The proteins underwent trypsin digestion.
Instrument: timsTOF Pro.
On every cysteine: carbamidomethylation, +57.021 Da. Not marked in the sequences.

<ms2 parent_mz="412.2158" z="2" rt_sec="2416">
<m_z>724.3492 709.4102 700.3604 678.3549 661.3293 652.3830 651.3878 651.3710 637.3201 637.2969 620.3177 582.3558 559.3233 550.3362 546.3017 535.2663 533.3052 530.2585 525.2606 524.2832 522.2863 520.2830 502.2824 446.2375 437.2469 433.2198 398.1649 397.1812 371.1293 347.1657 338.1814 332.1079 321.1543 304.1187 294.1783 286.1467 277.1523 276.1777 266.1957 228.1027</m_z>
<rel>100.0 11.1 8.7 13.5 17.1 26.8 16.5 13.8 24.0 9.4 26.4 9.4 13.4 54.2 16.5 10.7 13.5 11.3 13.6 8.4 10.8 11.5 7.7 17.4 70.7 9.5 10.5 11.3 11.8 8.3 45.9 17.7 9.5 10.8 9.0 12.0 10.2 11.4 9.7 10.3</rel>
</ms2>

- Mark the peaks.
  338.1814 = y2; 437.2469 = y3; 550.3362 = y4; 651.3878 = y5; 321.1543 = y2-NH3; 533.3052 = y4-NH3

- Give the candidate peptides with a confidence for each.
  GDTLVYR - 98%

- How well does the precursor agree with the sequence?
  theoretical_mz=412.2191; error=-7.9 ppm.

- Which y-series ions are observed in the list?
  y2, y3, y4 and y5.

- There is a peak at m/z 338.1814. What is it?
  The identity of the m/z 338.1814 peak is y2: the last 2 residues (YR), charge 1+.

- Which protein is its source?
  Probable dihydrolipoyllysine-residue succinyltransferase component of 2-oxoglutarate dehydrogenase complex, mitochondrial (kgd2, O94681), residues 306 to 312.